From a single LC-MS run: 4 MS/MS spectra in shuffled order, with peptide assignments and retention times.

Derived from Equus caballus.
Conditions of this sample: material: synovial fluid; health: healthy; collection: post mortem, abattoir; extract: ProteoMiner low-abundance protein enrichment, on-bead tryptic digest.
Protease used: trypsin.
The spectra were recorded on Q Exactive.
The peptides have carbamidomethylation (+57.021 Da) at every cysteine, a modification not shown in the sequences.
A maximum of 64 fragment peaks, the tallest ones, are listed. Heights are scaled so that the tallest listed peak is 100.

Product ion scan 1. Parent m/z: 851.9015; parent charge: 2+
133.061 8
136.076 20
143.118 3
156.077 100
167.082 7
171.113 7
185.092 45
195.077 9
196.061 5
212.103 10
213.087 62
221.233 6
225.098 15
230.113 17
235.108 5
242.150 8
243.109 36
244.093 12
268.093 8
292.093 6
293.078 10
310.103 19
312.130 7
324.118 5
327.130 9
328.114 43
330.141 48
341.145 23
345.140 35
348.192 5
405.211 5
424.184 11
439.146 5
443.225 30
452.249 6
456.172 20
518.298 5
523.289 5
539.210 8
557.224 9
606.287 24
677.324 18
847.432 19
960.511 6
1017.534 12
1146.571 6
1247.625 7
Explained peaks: 156.077 is y1; 243.109 is y2; 330.141 is y3; 443.225 is y4; 606.287 is y5; 677.324 is y6; 847.432 is y8; 960.511 is y9; 1017.534 is y10; 1146.571 is y11; 1247.625 is y12; 213.087 is b2; 328.114 is b3; 456.172 is b4; 557.224 is b5; 225.098 is y2-H2O; 312.130 is y3-H2O; 195.077 is b2-H2O; 310.103 is b3-H2O; 439.146 is b4-NH3; 539.210 is b5-H2O; 185.092 is a2; 143.118 is GL-CO internal; 171.113 is GL internal; 212.103 is QT-H2O internal; 230.113 is QT internal; 235.108 is AY internal; 242.150 is GLA internal; 244.093 is DQ internal; 327.130 is DQT-H2O internal; 341.145 is PDQ internal; 345.140 is DQT internal; 348.192 is LAY internal; 405.211 is GLAY internal; 136.076 is Y immonium
Peptide matches:
- DPDQTEGLGLAYLSSH [0.99]
RT: 55.5 min

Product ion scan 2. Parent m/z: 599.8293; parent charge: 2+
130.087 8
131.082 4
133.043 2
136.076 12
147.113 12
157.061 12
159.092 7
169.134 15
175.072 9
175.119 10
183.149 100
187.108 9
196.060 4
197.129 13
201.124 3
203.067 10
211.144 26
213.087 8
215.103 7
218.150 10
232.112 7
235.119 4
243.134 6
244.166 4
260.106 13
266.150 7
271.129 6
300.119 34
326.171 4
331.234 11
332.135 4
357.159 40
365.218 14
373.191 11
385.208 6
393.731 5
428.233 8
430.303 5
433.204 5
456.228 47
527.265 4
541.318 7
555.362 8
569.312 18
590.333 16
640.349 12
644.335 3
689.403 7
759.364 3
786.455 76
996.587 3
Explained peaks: 147.113 is y1; 218.150 is y2; 331.234 is y3; 430.303 is y4; 590.333 is y5; 689.403 is y6; 786.455 is y7; 393.731 is y7^2; 996.587 is y9; 203.067 is b2; 300.119 is b3; 130.087 is y1-NH3; 201.124 is y2-NH3; 175.072 is a2; 326.171 is DPL internal; 357.159 is PVC internal; 373.191 is CVI internal; 456.228 is PVCV internal; 569.312 is PVCVI internal; 640.349 is PVCVIA internal; 133.043 is C(cam) immonium
Peptide matches:
- SDPLPVCVIAK [0.99]
RT: 42.4 min

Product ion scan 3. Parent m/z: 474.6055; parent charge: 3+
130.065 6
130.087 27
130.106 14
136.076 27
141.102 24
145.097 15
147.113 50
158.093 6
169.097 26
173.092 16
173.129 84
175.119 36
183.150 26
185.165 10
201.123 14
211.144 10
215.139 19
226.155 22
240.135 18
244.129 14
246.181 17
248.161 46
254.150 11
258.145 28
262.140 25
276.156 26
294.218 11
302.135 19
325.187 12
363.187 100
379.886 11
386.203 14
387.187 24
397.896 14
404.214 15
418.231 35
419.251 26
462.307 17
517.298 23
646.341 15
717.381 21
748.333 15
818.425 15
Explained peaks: 147.113 is y1; 276.156 is y2; 404.214 is y3; 517.298 is y4; 646.341 is y5; 717.381 is y6; 818.425 is y7; 226.155 is b2; 130.087 is y1-NH3; 258.145 is y2-H2O; 386.203 is y3-H2O; 387.187 is y3-NH3; 302.135 is TAE internal
Peptide matches:
- PKPAPLTAEIQEK [0.99]
RT: 25.9 min

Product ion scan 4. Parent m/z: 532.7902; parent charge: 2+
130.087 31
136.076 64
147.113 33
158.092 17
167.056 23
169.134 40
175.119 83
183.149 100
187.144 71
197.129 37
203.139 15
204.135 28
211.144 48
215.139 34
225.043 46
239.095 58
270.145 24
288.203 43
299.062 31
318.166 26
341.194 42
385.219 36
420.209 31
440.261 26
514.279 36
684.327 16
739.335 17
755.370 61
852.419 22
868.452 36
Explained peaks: 147.113 is y1; 204.135 is y2; 341.194 is y3; 440.261 is y4; 684.327 is y6; 755.370 is y7; 868.452 is y8; 197.129 is b2; 130.087 is y1-NH3; 169.134 is a2
Peptide matches:
- VPLAEDVHGK [0.99]
RT: 27.6 min